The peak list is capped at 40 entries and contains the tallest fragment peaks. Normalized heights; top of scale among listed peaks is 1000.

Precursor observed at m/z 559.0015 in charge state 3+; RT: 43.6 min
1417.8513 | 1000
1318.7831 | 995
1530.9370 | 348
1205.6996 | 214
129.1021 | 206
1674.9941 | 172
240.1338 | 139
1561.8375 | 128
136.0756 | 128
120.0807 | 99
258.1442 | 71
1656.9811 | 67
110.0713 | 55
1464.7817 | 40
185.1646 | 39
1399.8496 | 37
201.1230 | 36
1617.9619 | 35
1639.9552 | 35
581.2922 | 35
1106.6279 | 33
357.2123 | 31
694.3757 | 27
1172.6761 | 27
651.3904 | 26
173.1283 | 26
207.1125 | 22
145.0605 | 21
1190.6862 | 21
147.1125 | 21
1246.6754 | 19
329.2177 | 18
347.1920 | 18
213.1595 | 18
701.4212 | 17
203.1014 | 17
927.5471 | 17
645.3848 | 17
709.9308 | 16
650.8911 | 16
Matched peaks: 147.1125 = y1 | 347.1920 = y3 | 581.2922 = y5 | 694.3757 = y6 | 1106.6279 = y10 | 1205.6996 = y11 | 1318.7831 = y12 | 1417.8513 = y13 | 1530.9370 = y14 | 1617.9619 = y15 | 145.0605 = b2 | 258.1442 = b3 | 357.2123 = b4 | 1399.8496 = b14 | 129.1021 = y1-18 | 650.8911 = y12-18^2+ | 240.1338 = b3-18 | 329.2177 = a4 | 1674.9941 = prec | 173.1283 = SL-28 internal | 185.1646 = LV-28 internal | 201.1230 = SL internal | 213.1595 = LV internal | 120.0807 = Imm-F
ID: GSLVIVRAGKISFAEK [99%]
Modified residues: none; Chemical formula: C76H131N21O21; Monoisotopic mass: 1673.9828 Da; Error: -0.1 ppm; Matched intensity: 85%; Protein match: Transferrin receptor protein 1 (TFRC, A0AAA9U1C1); Protein positions: 298-313; Precursor neutral mass: 1673.983 Da; Residues whose order the peaks leave open: R7-K10, S12-F13

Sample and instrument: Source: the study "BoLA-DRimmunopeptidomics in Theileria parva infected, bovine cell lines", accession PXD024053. Origin (species): Bos taurus. These are peptides measured without any protease digest.